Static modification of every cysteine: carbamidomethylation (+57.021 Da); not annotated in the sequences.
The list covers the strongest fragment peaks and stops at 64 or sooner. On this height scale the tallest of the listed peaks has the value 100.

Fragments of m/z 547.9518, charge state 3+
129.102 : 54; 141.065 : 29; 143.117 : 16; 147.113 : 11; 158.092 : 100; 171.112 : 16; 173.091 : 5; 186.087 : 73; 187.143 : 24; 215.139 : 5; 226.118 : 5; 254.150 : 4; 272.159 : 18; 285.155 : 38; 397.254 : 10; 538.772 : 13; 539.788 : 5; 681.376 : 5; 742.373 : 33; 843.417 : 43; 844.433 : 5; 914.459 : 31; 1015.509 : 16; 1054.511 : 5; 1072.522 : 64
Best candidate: NAVATLGTATSEEHLK (very high, 99%)
Chemical formula: C69H116N20O26 | Calculated mass: 1640.8370 Da | Mass error: -2.1 ppm | Bonds covered: 9 of 15 | Observed mass: 1640.834 Da
Matched peaks:
mz,ion
147.113,y(1)
397.254,y(3)
742.373,y(6)
843.417,y(7)
914.459,y(8)
1015.509,y(9)
1072.522,y(10)
186.087,b(2)
285.155,b(3)
129.102,y(1)-H2O
1054.511,y(10)-H2O
158.092,a(2)
143.117,AV-CO internal
171.112,AV internal
173.091,AT internal
187.143,TL-CO internal
215.139,TL internal
254.150,VAT-H2O internal
272.159,VAT internal

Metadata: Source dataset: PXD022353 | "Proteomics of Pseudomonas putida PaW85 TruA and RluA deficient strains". Organism of origin: Pseudomonas putida KT2440. Sample details: strain: PaW85 (KT2440 isogenic); material: whole cells; genotype: rluA deletion; medium: M9 glucose + casamino acids; time: mid-log phase. Proteins were digested with trypsin. Acquisition instrument: LTQ Orbitrap XL.